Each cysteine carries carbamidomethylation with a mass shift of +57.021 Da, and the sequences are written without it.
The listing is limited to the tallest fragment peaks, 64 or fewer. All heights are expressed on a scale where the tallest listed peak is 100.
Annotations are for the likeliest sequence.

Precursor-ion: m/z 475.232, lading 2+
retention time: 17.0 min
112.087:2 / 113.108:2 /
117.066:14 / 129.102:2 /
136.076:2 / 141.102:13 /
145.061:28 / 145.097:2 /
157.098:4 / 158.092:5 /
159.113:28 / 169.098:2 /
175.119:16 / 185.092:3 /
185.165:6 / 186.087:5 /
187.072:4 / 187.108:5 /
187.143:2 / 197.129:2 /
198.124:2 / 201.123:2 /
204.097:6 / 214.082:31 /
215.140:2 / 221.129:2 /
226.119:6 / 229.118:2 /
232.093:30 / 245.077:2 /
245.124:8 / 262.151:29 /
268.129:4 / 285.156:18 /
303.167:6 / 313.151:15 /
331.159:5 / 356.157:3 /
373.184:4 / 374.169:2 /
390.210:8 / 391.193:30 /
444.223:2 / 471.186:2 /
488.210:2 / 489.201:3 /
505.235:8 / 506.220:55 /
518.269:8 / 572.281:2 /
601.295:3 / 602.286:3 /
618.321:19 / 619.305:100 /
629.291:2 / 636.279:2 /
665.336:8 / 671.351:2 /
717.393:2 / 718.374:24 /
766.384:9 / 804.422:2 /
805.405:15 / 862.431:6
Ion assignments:
175.119: y1 +R
262.151: y2 +S
391.193: y3 +Q[+0.9840]
506.220: y4 +D
619.305: y5 +I
718.374: y6 +V
805.405: y7 +S
862.431: y8 +G
145.061: b2 +SG
232.093: b3 +S
331.159: b4 +V
158.092: y1-NH3
245.124: y2-NH3
373.184: y3-H2O
374.169: y3-NH3
488.210: y4-H2O
601.295: y5-H2O
214.082: b3-H2O
313.151: b4-H2O
117.066: a2
204.097: a3
303.167: a4
159.113: SV-CO internal
169.098: SV-H2O internal
187.108: SV internal
201.123: ID-CO internal
229.118: ID internal
245.077: DQ[+0.9840] internal
112.087: imm(R-NH3)
Likeliest peptide: SGSVIDQ[+0.9840]SR (prob. 98%)
Molecular formula: C37H64N12O17; Calculated mass: 948.4512 Da; Protein match: Uromodulin (UMOD, P07911); Observed mass: 948.449 Da; Stretches of unproven order: none

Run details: Species of origin: Homo sapiens. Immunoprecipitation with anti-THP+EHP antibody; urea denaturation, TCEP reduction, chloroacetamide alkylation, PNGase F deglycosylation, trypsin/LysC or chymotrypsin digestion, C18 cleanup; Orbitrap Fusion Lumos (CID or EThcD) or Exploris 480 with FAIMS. Sample details: material: urine; method: Orbitrap Exploris 480, FAIMS 3 compensation voltages, 180 min gradient. Protease for the digest: trypsin. Fragmentation mode: HCD.